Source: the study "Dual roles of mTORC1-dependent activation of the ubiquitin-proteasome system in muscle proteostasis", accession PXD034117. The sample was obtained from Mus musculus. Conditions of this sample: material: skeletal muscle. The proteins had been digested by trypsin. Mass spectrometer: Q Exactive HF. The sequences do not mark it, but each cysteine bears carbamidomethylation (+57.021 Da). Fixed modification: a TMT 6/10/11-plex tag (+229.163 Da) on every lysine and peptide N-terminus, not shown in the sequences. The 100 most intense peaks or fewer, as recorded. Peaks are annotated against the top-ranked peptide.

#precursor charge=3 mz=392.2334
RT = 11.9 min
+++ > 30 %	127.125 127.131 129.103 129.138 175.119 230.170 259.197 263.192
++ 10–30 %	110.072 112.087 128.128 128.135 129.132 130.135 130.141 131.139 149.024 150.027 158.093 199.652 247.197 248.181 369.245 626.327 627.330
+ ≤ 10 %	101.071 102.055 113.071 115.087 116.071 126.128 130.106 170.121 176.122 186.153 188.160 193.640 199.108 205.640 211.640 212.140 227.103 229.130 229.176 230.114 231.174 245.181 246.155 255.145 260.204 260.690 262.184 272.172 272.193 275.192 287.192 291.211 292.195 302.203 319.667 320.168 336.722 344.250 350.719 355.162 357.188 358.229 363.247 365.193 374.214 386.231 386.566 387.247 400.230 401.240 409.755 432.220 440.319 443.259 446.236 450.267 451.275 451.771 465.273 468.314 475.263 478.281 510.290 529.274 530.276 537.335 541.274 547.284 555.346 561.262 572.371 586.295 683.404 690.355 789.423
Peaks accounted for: 175.119 y1 +R; 246.155 y2 +A; 374.214 y3 +Q; 475.263 y4 +T; 690.355 y6 +SQ; 789.423 y7 +V; 193.640 b1(2+) +R; 572.371 b3 +VS; 350.719 b4(2+) +Q; 401.240 b5(2+) +T; 465.273 b6(2+) +Q; 158.093 y1-NH3; 229.130 y2-NH3; 357.188 y3-NH3; 586.295 y5-NH3; 468.314 b2-NH3; 555.346 b3-NH3; 683.404 b4-NH3; 386.231 p-H2O(3+); 101.071 Imm-Q; 112.087 Imm-R-NH3; 230.170 whole tag; 126.128 reporter; 127.125 reporter; 127.131 reporter; 128.128 reporter; 128.135 reporter; 129.132 reporter; 129.138 reporter; 130.135 reporter; 130.141 reporter; 131.139 reporter; 176.122 y1 13C; 231.174 whole tag 13C; 386.566 p-H2O(3+) 13C
Ranked matches:
- RVSQTQAR 0.99
Modified residues: only the fixed ones | Calculated mass: 1173.6781 Da | Mass error: +0.2 ppm | Explained intensity: 47% | Backbone bonds with an ion: 7 of 7 | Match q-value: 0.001 | Observed mass: 1173.678 Da